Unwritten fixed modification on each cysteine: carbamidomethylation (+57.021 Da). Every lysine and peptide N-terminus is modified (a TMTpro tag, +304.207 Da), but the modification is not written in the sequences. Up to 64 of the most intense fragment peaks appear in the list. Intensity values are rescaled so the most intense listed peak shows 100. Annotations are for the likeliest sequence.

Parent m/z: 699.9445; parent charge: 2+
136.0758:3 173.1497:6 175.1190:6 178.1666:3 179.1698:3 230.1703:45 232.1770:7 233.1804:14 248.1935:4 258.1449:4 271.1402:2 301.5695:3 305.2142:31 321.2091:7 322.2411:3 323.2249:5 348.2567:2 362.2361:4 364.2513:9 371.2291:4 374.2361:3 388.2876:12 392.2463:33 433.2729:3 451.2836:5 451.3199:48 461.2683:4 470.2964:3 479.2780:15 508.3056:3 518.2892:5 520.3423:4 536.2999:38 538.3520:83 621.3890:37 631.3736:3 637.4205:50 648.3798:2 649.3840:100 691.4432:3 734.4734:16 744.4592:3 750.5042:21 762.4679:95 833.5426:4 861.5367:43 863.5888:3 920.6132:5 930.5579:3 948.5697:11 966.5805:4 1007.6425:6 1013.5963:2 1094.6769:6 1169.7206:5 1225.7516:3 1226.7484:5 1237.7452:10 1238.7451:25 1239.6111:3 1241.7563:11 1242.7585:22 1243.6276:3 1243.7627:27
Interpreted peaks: 258.1449 = SGL internal; 305.2142 = whole tag; 364.2513 = a1+; 371.2291 = SGLI internal; 392.2463 = b1+; 451.2836 = a2+; 451.3199 = y1+; 461.2683 = b2-H2O+; 479.2780 = b2+; 508.3056 = a3+; 518.2892 = b3-H2O+; 520.3423 = y2-H2O+; 536.2999 = b3+; 538.3520 = y2+; 621.3890 = a4+; 631.3736 = b4-H2O+; 637.4205 = y3+; 649.3840 = b4+; 734.4734 = a5+; 744.4592 = b5-H2O+; 750.5042 = y4+; 762.4679 = b5+; 833.5426 = a6+; 861.5367 = b6+; 863.5888 = y5+; 920.6132 = y6+; 930.5579 = b7-H2O+; 948.5697 = b7+; 1007.6425 = y7+
Call: SSGLIVSK
Reliability: secure, 99%
Calculated mass: 1397.8739 Da
Explained intensity: 72%
Bonds covered: 7 of 7
Species: Rattus norvegicus
Order not fixed by the main ion series: none

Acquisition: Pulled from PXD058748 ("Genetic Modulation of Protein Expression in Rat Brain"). The material is from Rattus norvegicus. The protein sample was treated with trypsin for digestion. The peptide ions were fragmented by HCD; the mass spectrometer was Orbitrap Fusion.